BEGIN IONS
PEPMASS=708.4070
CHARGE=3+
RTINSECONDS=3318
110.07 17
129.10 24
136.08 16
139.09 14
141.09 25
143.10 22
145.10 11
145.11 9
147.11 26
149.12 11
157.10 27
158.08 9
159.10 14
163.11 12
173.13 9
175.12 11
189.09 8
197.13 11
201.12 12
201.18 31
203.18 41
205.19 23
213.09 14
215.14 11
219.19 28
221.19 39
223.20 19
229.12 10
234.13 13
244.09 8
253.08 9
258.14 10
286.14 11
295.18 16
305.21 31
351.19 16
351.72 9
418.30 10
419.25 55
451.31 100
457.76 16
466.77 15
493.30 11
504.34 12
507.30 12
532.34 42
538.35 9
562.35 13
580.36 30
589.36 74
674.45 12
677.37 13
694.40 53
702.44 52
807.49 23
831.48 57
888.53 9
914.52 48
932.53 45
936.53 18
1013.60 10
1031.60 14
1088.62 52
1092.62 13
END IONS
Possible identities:
1) [+304.2054]-NIGLETVGVEINEK[+304.2054] (99%)
Monoisotopic mass: 2122.2095 Da
Bond coverage: 13 of 13
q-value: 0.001
Measured neutral mass: 2122.199 Da
Order not shown by the fragments: none
What each peak is: y(1) at 451.31, b(3) at 589.36, b(5) at 831.48, b(1) at 419.25, y(3) at 694.40, b(8) at 1088.62, b(4) at 702.44, b(6)-H2O at 914.52, b(6) at 932.53, b(2) at 532.34, y(2) at 580.36, internal VG at 157.10, internal VG-CO at 129.10, y(4) at 807.49, y(5) at 936.53, b(7) at 1031.60, y(3)-NH3 at 677.37, y(7) at 1092.62, y(2)-H2O at 562.35, a(2) at 504.34, internal TV at 201.12, a(4) at 674.45, internal GVE at 286.14, b(7)-H2O at 1013.60, internal VE at 229.12, internal TVG at 258.14, internal TV-CO at 173.13, internal NE at 244.09

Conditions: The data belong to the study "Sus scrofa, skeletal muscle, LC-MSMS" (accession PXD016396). Sample from Sus scrofa domesticus. The sample: run type: fraction series; strain: Duroc x Landrace x Large White crossbred; material: longissimus dorsi skeletal muscle; multiplexed diets: control (1.31% lysine), lysine deficiency (0.83% lysine), lysine rescue, pooled reference; fraction: 12. Proteins were cut into peptides with trypsin. The spectra come from Orbitrap Fusion, and fragmentation was by HCD.